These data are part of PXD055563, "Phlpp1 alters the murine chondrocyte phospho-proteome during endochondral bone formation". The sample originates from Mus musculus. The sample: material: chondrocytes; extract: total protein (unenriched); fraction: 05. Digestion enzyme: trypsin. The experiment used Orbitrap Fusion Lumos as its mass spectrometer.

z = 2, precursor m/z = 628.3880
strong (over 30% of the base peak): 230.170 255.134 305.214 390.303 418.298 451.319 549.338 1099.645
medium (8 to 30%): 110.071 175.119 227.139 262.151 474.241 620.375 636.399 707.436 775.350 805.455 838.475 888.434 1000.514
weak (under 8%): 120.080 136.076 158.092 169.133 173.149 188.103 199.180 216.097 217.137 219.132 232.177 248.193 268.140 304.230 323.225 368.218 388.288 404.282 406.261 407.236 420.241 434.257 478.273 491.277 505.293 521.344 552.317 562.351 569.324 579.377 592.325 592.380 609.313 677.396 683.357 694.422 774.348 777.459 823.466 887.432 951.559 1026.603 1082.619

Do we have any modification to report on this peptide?
Yes. On the peptide: a TMTpro tag on the N-terminus and a TMTpro tag on K7.

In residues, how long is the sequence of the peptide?
It contains 7 residues.

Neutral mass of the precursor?
1254.761 Da. Working: subtract the proton mass 1.00728 from the m/z, then multiply by 2.

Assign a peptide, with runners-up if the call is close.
{"[TMTpro]-FPAGGAK[TMTpro]": 0.85}

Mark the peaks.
{"120.080": "Imm-F", "305.214": "cleaved tag", "451.319": "y1", "521.344": "a2", "549.338": "b2", "562.351": "y3-NH3", "579.377": "y3", "592.380": "a3", "620.375": "b3", "636.399": "y4", "677.396": "b4", "707.436": "y5", "777.459": "a6", "805.455": "b6"}

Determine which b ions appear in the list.
b2, b3, b4 and b6.